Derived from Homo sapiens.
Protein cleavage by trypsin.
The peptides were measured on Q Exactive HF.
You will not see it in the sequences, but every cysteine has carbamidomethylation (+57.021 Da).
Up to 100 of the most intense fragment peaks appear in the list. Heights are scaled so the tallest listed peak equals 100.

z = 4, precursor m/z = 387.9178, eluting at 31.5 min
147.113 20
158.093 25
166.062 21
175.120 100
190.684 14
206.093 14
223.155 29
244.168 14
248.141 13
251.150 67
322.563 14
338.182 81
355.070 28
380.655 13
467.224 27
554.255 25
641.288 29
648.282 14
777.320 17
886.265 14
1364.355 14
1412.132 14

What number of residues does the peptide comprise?
It has 13 residues.

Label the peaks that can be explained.
- 175.12: y1 +R
- 338.18: y2 +Y
- 467.22: y3 +E
- 554.26: y4 +S
- 641.29: y5 +S
- 648.28: b6
- 777.32: b7 +E
- 158.09: y1-NH3
- 380.66: b7-NH3^2+

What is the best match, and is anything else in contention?
AHHSSQEMSSEYR, 99%

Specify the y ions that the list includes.
y1, y2, y3, y4 and y5.

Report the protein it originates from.
Ethanolamine-phosphate cytidylyltransferase (PCYT2, Q99447), residues 159 to 171.